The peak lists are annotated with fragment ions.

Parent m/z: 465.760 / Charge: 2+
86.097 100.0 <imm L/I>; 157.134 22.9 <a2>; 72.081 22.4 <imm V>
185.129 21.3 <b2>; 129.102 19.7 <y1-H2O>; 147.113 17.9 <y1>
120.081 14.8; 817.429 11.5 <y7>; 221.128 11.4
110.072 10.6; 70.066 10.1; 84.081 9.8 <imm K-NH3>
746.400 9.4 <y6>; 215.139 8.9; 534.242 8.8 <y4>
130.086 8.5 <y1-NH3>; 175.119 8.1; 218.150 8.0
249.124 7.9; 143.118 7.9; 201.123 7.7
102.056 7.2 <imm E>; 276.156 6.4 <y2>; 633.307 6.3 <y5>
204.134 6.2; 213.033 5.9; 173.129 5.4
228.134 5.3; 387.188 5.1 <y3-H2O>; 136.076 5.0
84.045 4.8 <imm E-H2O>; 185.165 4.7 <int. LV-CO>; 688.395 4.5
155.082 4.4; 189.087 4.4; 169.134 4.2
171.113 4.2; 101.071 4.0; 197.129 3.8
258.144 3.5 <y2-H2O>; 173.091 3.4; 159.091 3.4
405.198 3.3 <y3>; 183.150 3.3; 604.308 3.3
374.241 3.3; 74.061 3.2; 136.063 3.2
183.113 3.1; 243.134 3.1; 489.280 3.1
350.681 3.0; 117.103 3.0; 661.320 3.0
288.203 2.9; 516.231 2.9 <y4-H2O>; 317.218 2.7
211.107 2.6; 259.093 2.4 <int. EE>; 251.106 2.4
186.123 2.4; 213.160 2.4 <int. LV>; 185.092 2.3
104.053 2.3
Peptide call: IALVEEEK
Chance of being right: 0.99
Could also be: none found
PTMs: none
Bonds covered: 7 of 7
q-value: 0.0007
Precursor neutral mass: 929.505 Da

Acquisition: The study covers Caenorhabditis elegans and Homo sapiens. The proteins underwent trypsin digestion. The fragmentation method was HCD, and the measurements were made on Q Exactive HF.